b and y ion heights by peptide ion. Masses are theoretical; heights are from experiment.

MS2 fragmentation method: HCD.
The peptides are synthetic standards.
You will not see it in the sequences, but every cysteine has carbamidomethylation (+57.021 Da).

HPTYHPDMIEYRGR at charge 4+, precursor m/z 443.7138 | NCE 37
```
- 130.085 ... 59 <y3 3+>
- 175.119 ... 85 <y1>
- 232.140 ... 16 <y2>
- 235.119 ... 55 <b2>
- 276.156 ... 54 <y4 2+>
- 336.167 ... 7 <b3>
- 379.522 ... 6 <y9 3+>
- 397.219 ... 12 <y6 2+>
- 424.688 ... 10 <b7 2+>
- 462.740 ... 100 <y7 2+>
- 520.253 ... 70 <y8 2+>
- 551.305 ... 11 <y4>
- 568.779 ... 92 <y9 2+>
- 637.309 ... 14 <y10 2+>
- 680.347 ... 10 <y5>
- 769.364 ... 8 <y12 2+>
- 1136.552 ... 10 <y9>
```

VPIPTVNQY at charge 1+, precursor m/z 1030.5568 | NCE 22
```
- 407.265 ... 1 <b4>
- 424.183 ... 2 <y3>
- 508.313 ... 6 <b5>
- 523.251 ... 2 <y4>
- 607.381 ... 20 <b6>
- 721.352 ... 100 <y6>
- 834.436 ... 7 <y7>
- 849.483 ... 19 <b8>
- 931.488 ... 6 <y8>
```

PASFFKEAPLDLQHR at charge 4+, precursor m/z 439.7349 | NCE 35
```
- 156.593 ... 4 <y2 2+>
- 169.097 ... 25 <b2>
- 175.119 ... 31 <y1>
- 256.129 ... 15 <b3>
- 277.164 ... 8 <y4 2+>
- 293.500 ... 3 <y7 3+>
- 312.178 ... 33 <y2>
- 402.891 ... 2 <y10 3+>
- 403.198 ... 8 <b4>
- 404.205 ... 7 <b7 2+>
- 439.746 ... 47 <y7 2+>
- 440.236 ... 100 <y3>
- 475.264 ... 8 <y8 2+>
- 488.250 ... 7 <b9 2+>
- 550.266 ... 7 <b5>
- 553.320 ... 25 <y4>
- 602.306 ... 5 <b11 2+>
- 603.833 ... 5 <y10 2+>
- 668.347 ... 38 <y5>
- 677.367 ... 5 <y11 2+>
- 678.361 ... 4 <b6>
- 781.432 ... 20 <y6>
- 807.404 ... 3 <b7>
- 878.484 ... 12 <y7>
- 949.521 ... 4 <y8>
- 1078.564 ... 2 <y9>
```

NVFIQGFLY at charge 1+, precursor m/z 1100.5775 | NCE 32
```
- 214.119 ... 65 <b2>
- 295.165 ... 7 <y2>
- 361.187 ... 100 <b3>
- 474.271 ... 10 <b4>
- 602.330 ... 3 <b5>
- 627.314 ... 2 <y5>
- 659.351 ... 11 <b6>
- 806.420 ... 4 <b7>
```

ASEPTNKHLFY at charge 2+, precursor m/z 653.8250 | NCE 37
```
- 159.076 ... 71 <b2>
- 182.081 ... 76 <y1>
- 288.119 ... 9 <b3>
- 329.150 ... 100 <y2>
- 433.212 ... 19 <b8 2+>
- 461.743 ... 9 <y7 2+>
- 489.754 ... 8 <b9 2+>
- 510.269 ... 41 <y8 2+>
- 579.293 ... 63 <y4>
- 600.262 ... 5 <b6>
- 707.388 ... 25 <y5>
- 728.357 ... 7 <b7>
- 821.430 ... 48 <y6>
- 865.416 ... 10 <b8>
- 922.478 ... 28 <y7>
- 978.500 ... 13 <b9>
- 1019.531 ... 46 <y8>
```

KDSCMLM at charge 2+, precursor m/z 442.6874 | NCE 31
```
- 150.058 ... 100 <y1>
- 244.129 ... 18 <b2>
- 246.100 ... 2 <b4 2+>
- 263.142 ... 17 <y2>
- 331.161 ... 5 <b3>
- 491.192 ... 66 <b4>
- 622.232 ... 68 <b5>
- 735.316 ... 22 <b6>
```

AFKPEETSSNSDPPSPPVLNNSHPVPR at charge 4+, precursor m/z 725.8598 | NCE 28
```
- 175.119 ... 1 <y1>
- 219.113 ... 2 <b2>
- 234.650 ... 1 <y4 2+>
- 272.172 ... 2 <y2>
- 303.180 ... 1 <y5 2+>
- 347.208 ... 2 <b3>
- 371.240 ... 1 <y3>
- 402.200 ... 1 <b7 2+>
- 403.717 ... 1 <y7 2+>
- 410.563 ... 1 <y11 3+>
- 442.914 ... 10 <y12 3+>
- 444.261 ... 1 <b4>
- 445.716 ... 1 <b8 2+>
- 460.738 ... 1 <y8 2+>
- 468.293 ... 9 <y4>
- 471.925 ... 1 <y13 3+>
- 504.276 ... 4 <y14 3+>
- 517.281 ... 1 <y9 2+>
- 536.627 ... 100 <y15 3+>
- 546.254 ... 1 <b10 2+>
- 566.815 ... 1 <y10 2+>
- 573.303 ... 1 <b5>
- 574.969 ... 1 <y16 3+>
- 589.770 ... 2 <b11 2+>
- 605.352 ... 1 <y5>
- 615.341 ... 5 <y11 2+>
- 647.283 ... 3 <b12 2+>
- 663.867 ... 35 <y12 2+>
- 692.384 ... 1 <y6>
- 695.810 ... 1 <b13 2+>
- 702.346 ... 2 <b6>
- 707.383 ... 6 <y13 2+>
- 744.336 ... 1 <b14 2+>
- 755.910 ... 19 <y14 2+>
- 787.852 ... 1 <b15 2+>
- 803.393 ... 2 <b7>
- 804.436 ... 42 <y15 2+>
- 806.427 ... 1 <y7>
- 861.950 ... 1 <y16 2+>
- 890.425 ... 2 <b8>
- 905.466 ... 1 <y17 2+>
- 920.470 ... 1 <y8>
- 977.457 ... 2 <b9>
- 1033.554 ... 1 <y9>
- 1091.500 ... 1 <b10>
- 1178.532 ... 1 <b11>
- 1229.675 ... 1 <y11>
- 1293.559 ... 14 <b12>
- 1326.728 ... 1 <y12>
- 1413.760 ... 1 <y13>
- 1510.812 ... 1 <y14>
```

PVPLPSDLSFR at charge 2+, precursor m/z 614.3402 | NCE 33
```
- 175.119 ... 7 <y1>
- 197.128 ... 29 <b2>
- 294.181 ... 6 <b3>
- 407.265 ... 1 <b4>
- 409.219 ... 2 <y3>
- 411.211 ... 56 <y7 2+>
- 467.753 ... 5 <y8 2+>
- 516.280 ... 7 <y9 2+>
- 522.303 ... 12 <y4>
- 565.814 ... 4 <y10 2+>
- 637.330 ... 3 <y5>
- 724.362 ... 9 <y6>
- 821.415 ... 100 <y7>
- 934.499 ... 7 <y8>
- 1031.552 ... 76 <y9>
```

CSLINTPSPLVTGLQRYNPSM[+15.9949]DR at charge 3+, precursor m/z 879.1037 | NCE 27
```
- 175.119 ... 8 <y1>
- 248.070 ... 17 <b2>
- 361.154 ... 64 <b3>
- 474.238 ... 11 <b4>
- 689.329 ... 7 <b6>
- 873.413 ... 22 <b8>
- 881.949 ... 7 <y15 2+>
- 973.991 ... 100 <y17 2+>
- 1024.515 ... 37 <y18 2+>
- 1081.537 ... 63 <y19 2+>
- 1138.079 ... 28 <y20 2+>
```

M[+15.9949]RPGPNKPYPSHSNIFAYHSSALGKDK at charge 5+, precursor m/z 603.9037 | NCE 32
```
- 147.113 ... 44 <y1>
- 262.140 ... 37 <y2>
- 278.139 ... 6 <b5 2+>
- 304.144 ... 56 <b2>
- 335.160 ... 6 <b6 2+>
- 399.208 ... 23 <b7 2+>
- 403.224 ... 12 <y8 2+>
- 447.256 ... 33 <y4>
- 447.734 ... 12 <b8 2+>
- 458.218 ... 63 <b4>
- 460.228 ... 26 <b12 3+>
- 471.754 ... 31 <y9 2+>
- 489.238 ... 29 <b13 3+>
- 527.253 ... 54 <b14 3+>
- 529.266 ... 14 <b9 2+>
- 553.285 ... 26 <y10 2+>
- 555.271 ... 9 <b5>
- 560.340 ... 23 <y5>
- 564.947 ... 37 <b15 3+>
- 588.804 ... 24 <y11 2+>
- 592.301 ... 38 <y16 3+>
- 613.970 ... 27 <b16 3+>
- 621.308 ... 54 <b11 2+>
- 621.311 ... 54 <y17 3+>
- 631.377 ... 30 <y6>
- 637.649 ... 28 <b17 3+>
- 653.662 ... 100 <y18 3+>
- 662.338 ... 59 <y12 2+>
- 669.314 ... 92 <b6>
- 689.838 ... 19 <b12 2+>
- 708.017 ... 24 <y19 3+>
- 718.409 ... 45 <y7>
- 737.690 ... 8 <b19 3+>
- 740.367 ... 65 <y20 3+>
- 775.902 ... 18 <y14 2+>
- 790.375 ... 23 <b14 2+>
- 797.409 ... 37 <b7>
- 805.441 ... 97 <y8>
- 819.418 ... 36 <y15 2+>
- 887.947 ... 12 <y16 2+>
- 920.452 ... 10 <b16 2+>
- 942.500 ... 25 <y9>
- 955.970 ... 20 <b17 2+>
- 979.990 ... 46 <y18 2+>
- 1323.669 ... 9 <y12>
```

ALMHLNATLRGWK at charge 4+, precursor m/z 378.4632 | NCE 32
```
- 147.113 ... 21 <y1>
- 185.128 ... 14 <b2>
- 333.192 ... 2 <y2>
- 380.727 ... 7 <y6 2+>
- 390.214 ... 9 <y3>
- 393.554 ... 6 <b11 3+>
- 399.228 ... 100 <y10 3+>
- 416.245 ... 14 <y7 2+>
- 442.908 ... 9 <y11 3+>
- 473.267 ... 33 <y8 2+>
- 529.809 ... 47 <y9 2+>
- 546.315 ... 8 <y4>
- 589.827 ... 10 <b11 2+>
- 598.338 ... 44 <y10 2+>
- 659.399 ... 27 <y5>
- 663.859 ... 2 <y11 2+>
- 760.446 ... 36 <y6>
- 831.484 ... 45 <y7>
- 945.526 ... 67 <y8>
- 1058.611 ... 27 <y9>
```

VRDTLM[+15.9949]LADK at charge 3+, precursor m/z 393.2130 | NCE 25
```
- 147.113 ... 18 <y1>
- 167.092 ... 1 <y3 2+>
- 186.106 ... 1 <b3 2+>
- 223.634 ... 4 <y4 2+>
- 236.629 ... 5 <b4 2+>
- 256.177 ... 3 <b2>
- 262.140 ... 30 <y2>
- 293.171 ... 5 <b5 2+>
- 297.152 ... 13 <y5 2+>
- 333.177 ... 52 <y3>
- 353.694 ... 2 <y6 2+>
- 366.689 ... 14 <b6 2+>
- 371.204 ... 9 <b3>
- 423.231 ... 1 <b7 2+>
- 446.261 ... 91 <y4>
- 472.251 ... 100 <b4>
- 539.782 ... 5 <y9 2+>
- 585.336 ... 97 <b5>
- 593.296 ... 69 <y5>
- 706.380 ... 1 <y6>
- 732.371 ... 17 <b6>
- 845.455 ... 1 <b7>
```

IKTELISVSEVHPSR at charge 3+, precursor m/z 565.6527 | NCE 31
```
- 175.119 ... 15 <y1>
- 180.106 ... 1 <y3 2+>
- 242.186 ... 49 <b2>
- 248.635 ... 17 <y4 2+>
- 262.151 ... 4 <y2>
- 298.169 ... 13 <y5 2+>
- 343.234 ... 10 <b3>
- 359.204 ... 100 <y3>
- 362.690 ... 3 <y6 2+>
- 393.242 ... 1 <b7 2+>
- 406.206 ... 20 <y7 2+>
- 455.741 ... 8 <y8 2+>
- 472.277 ... 7 <b4>
- 496.263 ... 55 <y4>
- 499.257 ... 32 <y9 2+>
- 550.814 ... 1 <b10 2+>
- 555.799 ... 31 <y10 2+>
- 585.361 ... 9 <b5>
- 595.331 ... 24 <y5>
- 612.341 ... 22 <y11 2+>
- 668.877 ... 3 <b12 2+>
- 676.862 ... 12 <y12 2+>
- 698.445 ... 5 <b6>
- 724.374 ... 14 <y6>
- 727.386 ... 47 <y13 2+>
- 760.920 ... 3 <b14 2+>
- 785.477 ... 4 <b7>
- 791.433 ... 8 <y14 2+>
- 811.406 ... 51 <y7>
- 884.545 ... 1 <b8>
- 910.474 ... 15 <y8>
- 971.577 ... 1 <b9>
- 997.506 ... 53 <y9>
- 1100.620 ... 3 <b10>
- 1110.590 ... 14 <y10>
- 1199.688 ... 3 <b11>
- 1223.674 ... 6 <y11>
- 1352.717 ... 1 <y12>
```

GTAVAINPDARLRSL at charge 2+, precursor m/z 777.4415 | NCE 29
```
- 159.076 ... 3 <b2>
- 219.134 ... 2 <y2>
- 230.114 ... 18 <b3>
- 329.182 ... 24 <b4>
- 375.235 ... 6 <y3>
- 400.219 ... 42 <b5>
- 464.272 ... 12 <y8 2+>
- 488.319 ... 9 <y4>
- 513.303 ... 24 <b6>
- 521.294 ... 12 <y9 2+>
- 577.836 ... 11 <y10 2+>
- 613.354 ... 13 <y11 2+>
- 627.346 ... 11 <b7>
- 644.420 ... 2 <y5>
- 662.888 ... 14 <y12 2+>
- 668.378 ... 36 <b13 2+>
- 698.407 ... 25 <y13 2+>
- 711.894 ... 19 <b14 2+>
- 715.457 ... 100 <y6>
- 724.399 ... 2 <b8>
- 748.931 ... 8 <y14 2+>
- 839.426 ... 14 <b9>
- 927.537 ... 16 <y8>
- 1041.580 ... 17 <y9>
- 1066.564 ... 4 <b11>
- 1154.664 ... 8 <y10>
- 1179.648 ... 2 <b12>
- 1225.701 ... 9 <y11>
```